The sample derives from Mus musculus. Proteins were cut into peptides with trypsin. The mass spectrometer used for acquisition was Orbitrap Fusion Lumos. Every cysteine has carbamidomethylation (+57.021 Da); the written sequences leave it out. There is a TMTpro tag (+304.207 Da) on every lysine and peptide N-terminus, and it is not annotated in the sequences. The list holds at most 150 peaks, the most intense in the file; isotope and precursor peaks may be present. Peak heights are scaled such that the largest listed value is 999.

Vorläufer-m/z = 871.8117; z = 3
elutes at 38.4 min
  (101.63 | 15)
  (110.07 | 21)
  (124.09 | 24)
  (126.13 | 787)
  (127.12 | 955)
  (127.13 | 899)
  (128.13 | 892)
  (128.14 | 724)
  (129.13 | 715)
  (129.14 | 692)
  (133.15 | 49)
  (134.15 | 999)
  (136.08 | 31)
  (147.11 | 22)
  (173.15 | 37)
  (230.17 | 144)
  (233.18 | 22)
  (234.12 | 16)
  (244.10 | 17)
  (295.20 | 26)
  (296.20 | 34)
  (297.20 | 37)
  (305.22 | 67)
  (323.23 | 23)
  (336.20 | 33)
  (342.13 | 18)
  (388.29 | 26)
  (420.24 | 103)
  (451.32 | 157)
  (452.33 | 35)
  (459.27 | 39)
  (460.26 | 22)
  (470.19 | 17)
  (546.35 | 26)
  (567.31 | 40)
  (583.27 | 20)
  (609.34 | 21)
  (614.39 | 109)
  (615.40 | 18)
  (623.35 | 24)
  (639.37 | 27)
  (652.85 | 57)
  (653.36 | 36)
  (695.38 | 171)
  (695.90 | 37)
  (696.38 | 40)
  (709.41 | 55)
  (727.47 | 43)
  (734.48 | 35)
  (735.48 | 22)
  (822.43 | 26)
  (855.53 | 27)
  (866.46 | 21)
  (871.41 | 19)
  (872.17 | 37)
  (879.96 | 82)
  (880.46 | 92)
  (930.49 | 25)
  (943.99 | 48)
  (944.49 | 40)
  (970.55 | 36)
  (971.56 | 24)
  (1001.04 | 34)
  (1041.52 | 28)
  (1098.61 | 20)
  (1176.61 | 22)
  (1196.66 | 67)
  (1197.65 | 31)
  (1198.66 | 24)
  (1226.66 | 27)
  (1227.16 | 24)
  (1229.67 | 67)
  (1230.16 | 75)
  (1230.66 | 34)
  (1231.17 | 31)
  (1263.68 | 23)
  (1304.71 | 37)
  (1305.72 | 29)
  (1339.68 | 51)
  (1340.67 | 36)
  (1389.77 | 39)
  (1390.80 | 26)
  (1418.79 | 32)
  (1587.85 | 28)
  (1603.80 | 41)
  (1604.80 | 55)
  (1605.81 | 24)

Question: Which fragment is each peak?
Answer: 134.15 reporter ion, 127.12 reporter ion, 127.13 reporter ion, 128.13 reporter ion, 126.13 reporter ion, 128.14 reporter ion, 129.13 reporter ion, 129.14 reporter ion, 695.38 b3+, 451.32 y1+, 614.39 y2+, 420.24 b1+, 880.46 b12++ iso1, 879.96 b12++, 305.22 cleaved tag, 1196.66 y7+, 652.85 b8++, 709.41 b9++, 133.15 reporter ion, 943.99 b13++, 727.47 y3+, 567.31 b2+, 696.38 b3+ iso1, 944.49 b13++ iso1, 1304.71 b8+, 970.55 y5+, 452.33 y1+ iso1, 1197.65 y7+ iso1, 136.08 Y immonium, 1305.72 b8+ iso1, 855.53 y4+, 822.43 b11++, 1198.66 y7+ iso2, 971.56 y5+ iso1, 583.27 internal-PEDQL, 470.19 internal-PEDQ

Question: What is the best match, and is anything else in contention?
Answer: DFQPVREQIPEDQLYK
Est. probability: 99%

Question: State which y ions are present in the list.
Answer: y1, y2, y3, y4, y5 and y7.

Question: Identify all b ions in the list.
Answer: b1, b2, b3, b8, b9, b11, b12 and b13.

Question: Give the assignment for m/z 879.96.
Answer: The ion b12++ accounts for m/z 879.96: the first 12 residues (DFQPVREQIPED), charge 2+.